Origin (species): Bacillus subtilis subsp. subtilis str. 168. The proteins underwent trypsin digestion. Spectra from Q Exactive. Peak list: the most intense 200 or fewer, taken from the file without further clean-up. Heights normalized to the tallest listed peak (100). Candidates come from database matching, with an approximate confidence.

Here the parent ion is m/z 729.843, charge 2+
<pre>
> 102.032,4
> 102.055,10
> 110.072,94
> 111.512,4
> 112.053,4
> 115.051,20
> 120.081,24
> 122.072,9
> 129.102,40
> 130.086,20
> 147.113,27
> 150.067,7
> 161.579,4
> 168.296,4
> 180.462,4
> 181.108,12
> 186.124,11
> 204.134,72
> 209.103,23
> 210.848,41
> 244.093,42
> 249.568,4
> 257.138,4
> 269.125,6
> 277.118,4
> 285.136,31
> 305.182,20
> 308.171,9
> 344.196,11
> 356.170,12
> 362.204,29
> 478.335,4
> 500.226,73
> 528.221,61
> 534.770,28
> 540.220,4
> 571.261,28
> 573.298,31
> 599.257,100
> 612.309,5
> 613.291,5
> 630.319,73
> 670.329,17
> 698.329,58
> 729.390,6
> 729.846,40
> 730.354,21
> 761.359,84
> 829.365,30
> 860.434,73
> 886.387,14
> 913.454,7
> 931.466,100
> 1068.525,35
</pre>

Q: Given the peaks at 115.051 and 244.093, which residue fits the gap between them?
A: Measured gap 129.042 versus residue mass 129.043: a match to glutamate (E).

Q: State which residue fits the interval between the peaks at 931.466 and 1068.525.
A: Spacing 137.059 -> histidine (H), residue mass 137.059.

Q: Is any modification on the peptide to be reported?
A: No.

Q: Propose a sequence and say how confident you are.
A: GGEFHAVMGPNGTGK, 99%

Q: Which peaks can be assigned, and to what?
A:
  931.466 y10
  599.257 b6
  110.072 H immonium
  761.359 y8
  500.226 a5
  630.319 y7
  860.434 y9
  204.134 y2
  528.221 b5
  698.329 b7
  244.093 b3
  729.846 parent^2
  129.102 y1-18
  1068.525 y11
  573.298 y6
  285.136 int. FH
  829.365 b8
  362.204 y4
  571.261 a6
  534.770 y11^2
  147.113 y1
  120.081 F immonium
  209.103 int. HA
  305.182 y3
  130.086 y1-17
  115.051 b2
  670.329 a7
  886.387 b9
  181.108 int. HA-28
  356.170 int. FHA
  186.124 y2-18
  344.196 y4-18
  102.055 E immonium
  308.171 int. HAV
  913.454 y10-18
  269.125 int. GPN
  612.309 y7-18
  613.291 y7-17
  257.138 int. FH-28
  277.118 int. EF

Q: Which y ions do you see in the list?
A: y1, y2, y3, y4, y6, y7, y8, y9, y10 and y11.